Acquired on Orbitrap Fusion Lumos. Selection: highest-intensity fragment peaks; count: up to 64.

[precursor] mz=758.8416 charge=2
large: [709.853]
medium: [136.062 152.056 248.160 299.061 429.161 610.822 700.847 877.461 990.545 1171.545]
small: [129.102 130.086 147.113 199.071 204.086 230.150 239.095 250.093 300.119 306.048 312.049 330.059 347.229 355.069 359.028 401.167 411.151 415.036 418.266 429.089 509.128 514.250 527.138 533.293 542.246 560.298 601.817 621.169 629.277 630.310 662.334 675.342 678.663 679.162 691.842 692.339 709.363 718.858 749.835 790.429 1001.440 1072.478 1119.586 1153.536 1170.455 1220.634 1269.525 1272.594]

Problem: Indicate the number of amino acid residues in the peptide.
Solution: 13 amino acid residues.

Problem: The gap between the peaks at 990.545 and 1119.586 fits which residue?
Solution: The gap amounts to 129.041; the matching residue is glutamate (E) at residue mass 129.043.

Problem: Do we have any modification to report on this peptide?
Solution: Yes, it has phosphorylation on S1.

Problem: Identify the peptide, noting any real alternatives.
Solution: S[+79.9663]ETELSKEDAVTK 99%

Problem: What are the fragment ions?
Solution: 129.102 [y1-H2O] | 130.086 [y1-NH3] | 147.113 [y1] | 199.071 [b2-H3PO4] | 230.150 [y2-H2O] | 248.160 [y2] | 300.119 [b3-H3PO4] | 347.229 [y3] | 418.266 [y4] | 429.161 [b4-H3PO4] | 509.128 [b4-H2O] | 527.138 [b4] | 533.293 [y5] | 542.246 [b5-H3PO4] | 560.298 [y10²⁺] | 601.817 [y11-H2O²⁺] | 610.822 [y11²⁺] | 629.277 [b6-H3PO4] | 662.334 [y6] | 675.342 [y12²⁺] | 709.853 [prec-H3PO4²⁺] | 749.835 [prec-H2O²⁺] | 790.429 [y7] | 877.461 [y8] | 990.545 [y9] | 1001.440 [b9-H3PO4] | 1072.478 [b10-H3PO4] | 1119.586 [y10] | 1170.455 [b10] | 1171.545 [b11-H3PO4] | 1220.634 [y11] | 1269.525 [b11] | 1272.594 [b12-H3PO4]

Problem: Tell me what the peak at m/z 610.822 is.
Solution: Ion: y11²⁺. m/z: 610.822. Corresponds to the last 11 residues (TELSKEDAVTK), charge 2+.